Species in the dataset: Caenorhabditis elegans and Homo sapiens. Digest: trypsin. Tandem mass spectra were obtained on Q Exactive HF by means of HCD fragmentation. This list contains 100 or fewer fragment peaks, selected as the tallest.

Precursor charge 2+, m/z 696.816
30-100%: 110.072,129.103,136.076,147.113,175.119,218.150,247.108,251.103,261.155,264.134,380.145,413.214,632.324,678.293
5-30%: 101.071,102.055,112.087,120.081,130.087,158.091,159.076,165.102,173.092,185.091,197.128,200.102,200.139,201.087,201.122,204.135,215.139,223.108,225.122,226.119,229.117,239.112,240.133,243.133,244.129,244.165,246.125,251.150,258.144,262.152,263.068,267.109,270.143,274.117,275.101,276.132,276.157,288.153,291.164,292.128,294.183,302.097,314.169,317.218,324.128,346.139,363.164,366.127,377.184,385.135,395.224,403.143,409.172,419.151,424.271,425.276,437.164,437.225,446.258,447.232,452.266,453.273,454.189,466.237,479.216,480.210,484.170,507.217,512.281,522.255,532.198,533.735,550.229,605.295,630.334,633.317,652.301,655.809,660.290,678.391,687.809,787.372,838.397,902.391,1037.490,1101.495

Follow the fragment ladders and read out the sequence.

For precursor m/z 696.816 and charge 2+: neutral mass 1391.617 Da.

y ions read from the C-terminal end; the starting point is water plus a proton (19.018):
y1 147.113: +128.095 = K
y2 276.157: +129.044 = E
y3 413.214: +137.057 = H
y4 512.281: +99.067 = V
y6 787.372: +275.091 = a mass that would fit M(+15.99) + Q
y7 902.391: +115.019 = D
y9 1101.495: +199.104 = a mass that would fit A + Q
What is left from the last y ion to MH+: 291.13 = a mass that would fit Q + Y

b series | from N-terminus | start H+ (1.007):
b2 292.128: +291.121 = a mass that would fit Q + Y
b3 363.164: +71.036 = A

The complement of y 902.391 lies 128.08 from b 363.164: Q

From these steps alone: (291.121 Da)AQD(275.091 Da)VHEK.

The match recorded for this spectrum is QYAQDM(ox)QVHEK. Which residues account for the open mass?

291.121 Da is QY, whose residues add up to 291.122.
275.091 Da is M(ox)Q, whose residues add up to 275.094.
The whole peptide comes to 1391.614 Da, against 1391.617 measured.

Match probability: 99%
What each peak is: y1 at 147.113, y2 at 276.157, y3 at 413.214, y4 at 512.281, y6 at 787.372, y7 at 902.391, y9 at 1101.495, b2 at 292.128, b3 at 363.164, y1-18 at 129.103, y1-17 at 130.087, y2-18 at 258.144, y7-64 at 838.397, y8-17^2+ at 507.217, y9-64 at 1037.490, b2-18 at 274.117, b2-17 at 275.101, b3-17 at 346.139, b9-18^2+ at 550.229, a1 at 101.071, a2 at 264.134, parent-18^2+ at 687.809, immonium E at 102.055, immonium H at 110.072, immonium Y at 136.076